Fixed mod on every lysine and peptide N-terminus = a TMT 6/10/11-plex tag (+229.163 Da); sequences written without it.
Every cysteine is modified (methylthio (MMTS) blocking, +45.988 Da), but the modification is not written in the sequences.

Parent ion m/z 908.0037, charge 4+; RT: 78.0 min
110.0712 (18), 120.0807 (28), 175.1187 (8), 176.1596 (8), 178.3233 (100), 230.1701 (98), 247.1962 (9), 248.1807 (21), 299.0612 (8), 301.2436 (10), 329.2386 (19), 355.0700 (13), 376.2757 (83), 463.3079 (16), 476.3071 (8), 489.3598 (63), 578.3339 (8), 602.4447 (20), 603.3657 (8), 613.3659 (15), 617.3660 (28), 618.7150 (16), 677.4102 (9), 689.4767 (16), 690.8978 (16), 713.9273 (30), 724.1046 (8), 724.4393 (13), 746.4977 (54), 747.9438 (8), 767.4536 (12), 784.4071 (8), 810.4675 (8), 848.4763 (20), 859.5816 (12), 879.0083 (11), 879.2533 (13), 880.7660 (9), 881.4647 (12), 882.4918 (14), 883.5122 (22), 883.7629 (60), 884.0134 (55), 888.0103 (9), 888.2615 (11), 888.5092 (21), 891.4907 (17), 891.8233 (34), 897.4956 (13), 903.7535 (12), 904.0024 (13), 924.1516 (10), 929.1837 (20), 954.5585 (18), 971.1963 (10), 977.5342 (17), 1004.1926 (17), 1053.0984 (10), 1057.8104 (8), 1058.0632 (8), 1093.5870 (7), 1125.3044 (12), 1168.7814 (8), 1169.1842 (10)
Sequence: VFHILDKDKS[Phospho]GFIEEDELGSILK
ID confidence: 0.99
Modifications: phosphorylation on S10
Molecular formula: C152[13C]16H271N32[15N]4O49P
Error: -3.3 ppm
Backbone bonds with an ion: 11 of 22
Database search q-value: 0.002
Observed mass: 3627.986 Da
Residues whose order the peaks leave open: I4-D6, K7-D8, K9-E17
Fragment annotation: 376.2757 y1 | 489.3598 y2 | 602.4447 y3 | 689.4767 y4 | 746.4977 y5 | 859.5816 y6 | 329.2386 b1 | 476.3071 b2 | 613.3659 b3 | 954.5585 b6 | 713.9273 b8^2+ | 924.1516 b17^3+ | 1053.0984 y15-H3PO4^2+ | 301.2436 a1 | 883.5122 parent-H3PO4^4+ | 903.7535 parent-NH3^4+ | 110.0712 immonium H | 120.0807 immonium F | 230.1701 tag ion | 883.7629 parent-H3PO4^4+ isotope | 884.0134 parent-H3PO4^4+ 2nd isotope | 904.0024 parent-NH3^4+ isotope

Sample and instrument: Sample organism: Mus musculus. Conditions of this sample: strain: C57BL/6J; material: quadriceps muscle; extract: TiO2 phosphopeptide enrichment (acetyl-lysine flow-through); sex: male; mixed groups: young, aged, aged + Corylin, pooled reference. Proteins were subjected to digestion with trypsin. The measurements were made on Orbitrap Fusion Lumos.